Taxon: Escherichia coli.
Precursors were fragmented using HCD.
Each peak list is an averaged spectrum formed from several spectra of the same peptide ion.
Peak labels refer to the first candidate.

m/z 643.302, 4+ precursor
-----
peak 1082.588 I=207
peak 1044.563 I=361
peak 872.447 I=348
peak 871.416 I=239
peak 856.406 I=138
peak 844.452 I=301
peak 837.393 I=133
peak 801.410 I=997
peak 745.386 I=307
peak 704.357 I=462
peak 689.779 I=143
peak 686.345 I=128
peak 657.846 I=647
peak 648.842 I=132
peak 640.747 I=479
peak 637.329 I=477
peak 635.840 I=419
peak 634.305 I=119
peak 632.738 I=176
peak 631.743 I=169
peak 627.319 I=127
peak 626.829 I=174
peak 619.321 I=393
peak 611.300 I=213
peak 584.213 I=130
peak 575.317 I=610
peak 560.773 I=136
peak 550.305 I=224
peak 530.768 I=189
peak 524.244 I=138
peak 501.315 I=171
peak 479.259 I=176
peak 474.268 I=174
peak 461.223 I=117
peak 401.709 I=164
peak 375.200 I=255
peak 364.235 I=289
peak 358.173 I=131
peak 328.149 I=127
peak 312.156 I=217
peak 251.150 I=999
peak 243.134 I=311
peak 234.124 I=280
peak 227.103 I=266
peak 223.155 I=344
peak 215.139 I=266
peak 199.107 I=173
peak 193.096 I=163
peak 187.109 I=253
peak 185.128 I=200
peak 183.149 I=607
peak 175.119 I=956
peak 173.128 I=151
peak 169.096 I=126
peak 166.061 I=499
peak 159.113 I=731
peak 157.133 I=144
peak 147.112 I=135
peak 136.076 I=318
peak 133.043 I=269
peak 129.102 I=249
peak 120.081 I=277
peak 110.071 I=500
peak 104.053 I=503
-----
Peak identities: b2 at 251.150 | y7 at 801.410 | y1 at 175.119 | y5 at 575.317 | M immonium at 104.053 | H immonium at 110.071 | b6 at 637.329 | y6 at 704.357 | b6-H2O at 619.321 | y8 at 872.447 | a2 at 223.155 | b3 at 364.235 | int PE at 227.103 | y3 at 375.200 | b5 at 550.305 | y10 at 1082.588 | int LA at 185.128 | b4 at 479.259 | y4 at 474.268 | int PE-CO at 199.107 | int LA-CO at 157.133 | b8-H2O at 837.393 | y3-NH3 at 358.173 | y6-H2O at 686.345 | int PET at 328.149 | int AP at 169.096
Putative peptide: IHLDASMSC[Nitrosyl]ADDSIPLAPETVAER 99%
Elemental formula: C106H172N30O40S2
Matched intensity: 49%
Bond coverage: 13 of 23
Residues the ladder does not order: I1-H2, M7-I14, P15-L16, A22-E23